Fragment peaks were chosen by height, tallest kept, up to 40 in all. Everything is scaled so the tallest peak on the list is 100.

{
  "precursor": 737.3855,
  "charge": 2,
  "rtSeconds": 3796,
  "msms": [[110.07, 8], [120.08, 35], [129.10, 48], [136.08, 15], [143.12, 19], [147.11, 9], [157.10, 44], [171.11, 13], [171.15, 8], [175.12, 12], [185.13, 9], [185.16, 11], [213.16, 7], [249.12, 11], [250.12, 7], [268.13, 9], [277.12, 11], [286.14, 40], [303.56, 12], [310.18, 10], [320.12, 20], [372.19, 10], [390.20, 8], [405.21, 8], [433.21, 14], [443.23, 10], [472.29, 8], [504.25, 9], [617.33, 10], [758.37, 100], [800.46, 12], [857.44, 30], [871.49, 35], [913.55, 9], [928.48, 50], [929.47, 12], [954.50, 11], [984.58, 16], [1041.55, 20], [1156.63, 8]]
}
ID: GVEFLAVPSTYYK
Conf.: confident
Alternatives: none
Elemental formula: C71H104N14O20
Monoisotopic mass: 1472.7551 Da
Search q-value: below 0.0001
Protein: 4-hydroxyphenylpyruvate dioxygenase (HPD, Q5EA20)
Location: 285-297
Taxon: Bos taurus
Observed mass: 1472.756 Da
Fragment ions: y6 (758.37), y8 (928.48), a2 (129.10), b2 (157.10), b3 (286.14), immonium F (120.08), y7 (857.44), y9 (1041.55), int AV-CO (143.12), immonium Y (136.08), b4 (433.21), int AV (171.11), int EF-CO (249.12), int EF (277.12), int EFL-H2O (372.19), y2 (310.18), b6 (617.33), y1 (147.11), b3-H2O (268.13), int LA (185.13), a4 (405.21), int EFL (390.20)

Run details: The sample is from Bos taurus. Experimental condition: strain: German Holstein; material: kidney cortex and medulla; medium: total mixed ration, 15% crude protein. Proteins were digested with trypsin. The instrument used was Q Exactive HF.